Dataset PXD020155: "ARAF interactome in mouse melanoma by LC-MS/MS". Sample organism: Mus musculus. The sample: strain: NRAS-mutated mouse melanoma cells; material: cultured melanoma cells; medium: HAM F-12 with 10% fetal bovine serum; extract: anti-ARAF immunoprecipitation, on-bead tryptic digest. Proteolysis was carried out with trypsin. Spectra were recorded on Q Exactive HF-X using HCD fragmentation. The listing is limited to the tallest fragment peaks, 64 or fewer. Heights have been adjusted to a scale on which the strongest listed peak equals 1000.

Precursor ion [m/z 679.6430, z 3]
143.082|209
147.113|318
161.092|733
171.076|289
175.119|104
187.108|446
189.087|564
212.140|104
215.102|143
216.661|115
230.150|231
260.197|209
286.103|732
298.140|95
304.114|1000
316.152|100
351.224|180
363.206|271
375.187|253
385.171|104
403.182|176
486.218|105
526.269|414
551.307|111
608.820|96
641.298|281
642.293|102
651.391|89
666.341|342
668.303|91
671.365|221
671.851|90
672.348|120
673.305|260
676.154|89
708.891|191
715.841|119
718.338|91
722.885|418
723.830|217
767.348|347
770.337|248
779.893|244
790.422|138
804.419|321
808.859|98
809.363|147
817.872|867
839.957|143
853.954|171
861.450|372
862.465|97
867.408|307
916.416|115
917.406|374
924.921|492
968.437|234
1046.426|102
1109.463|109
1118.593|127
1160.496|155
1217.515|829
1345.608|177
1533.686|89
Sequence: TSDVTSTKGNEFEDYCLK (prob. 0.99)
Modifications: none
Formula: C86H133N21O34S
Calculated mass: 2035.9045 Da
Precursor mass error: +1.3 ppm
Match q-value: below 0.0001
Source protein: Probable ATP-dependent RNA helicase DDX6 (Ddx6, P54823)
Organism: Mus musculus
Observed mass: 2035.907 Da
Stretches of unproven order: N10-E11
Fragment ions:
* 147.113 = y1
* 161.092 = a2
* 171.076 = b2-H2O
* 187.108 = DV-CO internal
* 189.087 = b2
* 212.140 = TK-H2O internal
* 215.102 = DV internal
* 230.150 = TK internal
* 260.197 = y2
* 286.103 = b3-H2O
* 298.140 = DVT-H2O internal
* 304.114 = b3
* 316.152 = DVT internal
* 363.206 = y3
* 375.187 = a4
* 385.171 = b4-H2O
* 403.182 = b4
* 486.218 = b5-H2O
* 526.269 = y4
* 641.298 = y5
* 673.305 = y11²⁺
* 723.830 = y12²⁺
* 767.348 = y13²⁺
* 770.337 = y6
* 808.859 = y14-H2O²⁺
* 809.363 = y14-NH3²⁺
* 817.872 = y14²⁺
* 867.408 = y15²⁺
* 917.406 = y7
* 924.921 = y16²⁺
* 968.437 = y17²⁺
* 1160.496 = y9
* 1217.515 = y10
* 1345.608 = y11
* 1533.686 = y13